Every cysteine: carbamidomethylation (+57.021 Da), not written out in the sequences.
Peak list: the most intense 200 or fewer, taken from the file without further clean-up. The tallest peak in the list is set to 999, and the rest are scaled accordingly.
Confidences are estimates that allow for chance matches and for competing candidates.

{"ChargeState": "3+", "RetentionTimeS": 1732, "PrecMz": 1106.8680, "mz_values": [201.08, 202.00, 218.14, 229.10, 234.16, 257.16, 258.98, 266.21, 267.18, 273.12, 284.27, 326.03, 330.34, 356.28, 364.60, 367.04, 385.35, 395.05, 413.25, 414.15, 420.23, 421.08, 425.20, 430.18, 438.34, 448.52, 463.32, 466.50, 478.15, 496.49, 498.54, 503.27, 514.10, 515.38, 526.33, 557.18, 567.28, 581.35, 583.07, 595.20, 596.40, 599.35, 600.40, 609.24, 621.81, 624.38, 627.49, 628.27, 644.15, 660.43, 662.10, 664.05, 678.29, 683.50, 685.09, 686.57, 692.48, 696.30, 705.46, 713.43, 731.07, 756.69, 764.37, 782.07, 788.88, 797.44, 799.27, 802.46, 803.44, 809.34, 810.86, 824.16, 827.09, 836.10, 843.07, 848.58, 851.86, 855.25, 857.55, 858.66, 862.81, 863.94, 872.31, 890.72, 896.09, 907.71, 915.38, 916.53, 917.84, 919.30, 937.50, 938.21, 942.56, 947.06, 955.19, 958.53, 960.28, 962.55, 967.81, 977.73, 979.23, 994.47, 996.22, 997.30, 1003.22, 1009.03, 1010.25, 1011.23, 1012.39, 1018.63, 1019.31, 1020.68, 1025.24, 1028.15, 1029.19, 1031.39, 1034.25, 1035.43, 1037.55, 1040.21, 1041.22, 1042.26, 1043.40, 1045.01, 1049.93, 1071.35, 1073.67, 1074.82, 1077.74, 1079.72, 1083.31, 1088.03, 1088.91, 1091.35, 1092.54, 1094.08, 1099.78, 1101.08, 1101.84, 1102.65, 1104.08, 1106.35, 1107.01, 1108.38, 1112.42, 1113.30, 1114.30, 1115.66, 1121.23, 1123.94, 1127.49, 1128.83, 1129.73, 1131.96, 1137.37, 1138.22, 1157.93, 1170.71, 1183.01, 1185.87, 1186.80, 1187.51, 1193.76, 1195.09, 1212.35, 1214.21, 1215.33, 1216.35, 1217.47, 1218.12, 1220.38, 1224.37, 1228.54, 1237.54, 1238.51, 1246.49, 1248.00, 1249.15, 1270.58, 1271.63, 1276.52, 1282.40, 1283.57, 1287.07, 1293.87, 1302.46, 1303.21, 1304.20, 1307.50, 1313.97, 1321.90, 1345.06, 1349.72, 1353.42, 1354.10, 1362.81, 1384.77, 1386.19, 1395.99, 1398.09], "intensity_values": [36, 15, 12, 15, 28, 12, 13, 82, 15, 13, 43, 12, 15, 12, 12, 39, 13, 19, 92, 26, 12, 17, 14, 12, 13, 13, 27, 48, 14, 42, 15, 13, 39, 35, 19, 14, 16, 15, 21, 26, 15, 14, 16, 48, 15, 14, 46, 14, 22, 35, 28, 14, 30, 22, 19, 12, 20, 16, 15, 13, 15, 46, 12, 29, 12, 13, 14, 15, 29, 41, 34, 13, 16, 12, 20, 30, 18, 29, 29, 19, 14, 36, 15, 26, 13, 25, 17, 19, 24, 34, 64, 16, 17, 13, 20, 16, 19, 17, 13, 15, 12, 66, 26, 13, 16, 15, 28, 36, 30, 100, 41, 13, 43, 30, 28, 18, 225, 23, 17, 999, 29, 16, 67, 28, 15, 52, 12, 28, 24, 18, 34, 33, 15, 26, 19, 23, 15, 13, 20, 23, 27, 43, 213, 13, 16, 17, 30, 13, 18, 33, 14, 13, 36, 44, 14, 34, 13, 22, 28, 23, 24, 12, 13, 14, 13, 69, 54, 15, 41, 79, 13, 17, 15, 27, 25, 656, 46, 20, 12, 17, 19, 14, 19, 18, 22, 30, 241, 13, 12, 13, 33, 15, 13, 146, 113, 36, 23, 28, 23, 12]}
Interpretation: SLPSVETLGCTSVICSDKTGTLTTN[Deamidated]QM[Oxidation]SVSK
ID confidence: moderate
Alternatives: SLPSVETLGCTSVICSDKTGTLTTNQ[Deamidated]M[Oxidation]SVSK (very weak); SLPSVETLGCTSVICSDKTGTLTTNQM[Oxidation]SVSK with an M+1 precursor (very weak)
Source protein: Calcium-transporting ATPase (sca-1, G5EEK8)
Precursor neutral mass: 3317.582 Da
Assignments (top candidate): y2 = 234.16 | y13 = 1384.77 | y21²⁺ = 1138.22 | y22²⁺ = 1218.12 | y23²⁺ = 1246.49 | y24²⁺ = 1303.21 | y25²⁺ = 1353.42 | y29³⁺ = 1040.21 | b2 = 201.08 | b19²⁺ = 1018.63 | y29-H2O³⁺ = 1034.25

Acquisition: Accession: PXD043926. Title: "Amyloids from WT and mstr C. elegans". The sample was prepared from Caenorhabditis elegans. Recorded for this sample: strain: N2; genotype: wild type; material: whole worms; time: young adult; extract: amyloid enrichment (water-recovered, NaCl-precipitated insoluble fraction). Proteolytic enzyme: trypsin. Acquisition details: instrument Orbitrap Fusion Lumos, fragmentation HCD. Fragment masses are of low resolution, good to about 0.5 m/z.